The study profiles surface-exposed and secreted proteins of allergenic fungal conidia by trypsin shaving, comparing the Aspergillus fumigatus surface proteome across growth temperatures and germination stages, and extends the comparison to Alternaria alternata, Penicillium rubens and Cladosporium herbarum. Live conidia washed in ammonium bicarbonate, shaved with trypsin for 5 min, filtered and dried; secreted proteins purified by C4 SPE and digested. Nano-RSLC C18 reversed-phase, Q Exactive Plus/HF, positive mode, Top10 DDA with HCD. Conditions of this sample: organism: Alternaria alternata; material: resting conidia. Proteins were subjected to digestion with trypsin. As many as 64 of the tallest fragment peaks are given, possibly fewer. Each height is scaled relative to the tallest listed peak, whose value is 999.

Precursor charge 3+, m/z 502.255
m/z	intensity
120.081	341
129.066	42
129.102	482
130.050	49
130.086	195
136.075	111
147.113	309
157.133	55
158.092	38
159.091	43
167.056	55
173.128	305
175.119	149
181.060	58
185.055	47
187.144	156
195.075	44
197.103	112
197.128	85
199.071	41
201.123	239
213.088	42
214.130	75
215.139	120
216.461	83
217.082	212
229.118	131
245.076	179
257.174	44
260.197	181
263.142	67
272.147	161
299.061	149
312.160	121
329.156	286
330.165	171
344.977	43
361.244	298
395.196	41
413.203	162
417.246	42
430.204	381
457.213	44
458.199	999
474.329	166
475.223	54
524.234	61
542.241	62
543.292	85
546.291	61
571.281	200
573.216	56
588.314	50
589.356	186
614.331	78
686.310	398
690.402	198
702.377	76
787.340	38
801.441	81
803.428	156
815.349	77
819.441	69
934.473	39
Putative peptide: GRDEIDETDITIK - 99%
Explained intensity: 67% | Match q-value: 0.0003 | Measured neutral mass: 1503.743 Da
What each peak is: 147.113 [y1], 260.197 [y2], 361.244 [y3], 474.329 [y4], 589.356 [y5], 690.402 [y6], 819.441 [y7], 934.473 [y8], 214.130 [b2], 329.156 [b3], 458.199 [b4], 571.281 [b5], 686.310 [b6], 815.349 [b7], 129.102 [y1-H2O], 130.086 [y1-NH3], 801.441 [y7-H2O], 197.103 [b2-NH3], 430.204 [a4], 543.292 [a5], 187.144 [int IT-CO], 197.128 [int IT-H2O], 199.071 [int TD-H2O], 201.123 [int ID-CO], 215.139 [int IT], 217.082 [int TD], 229.118 [int ID], 245.076 [int DE], 330.165 [int TDI]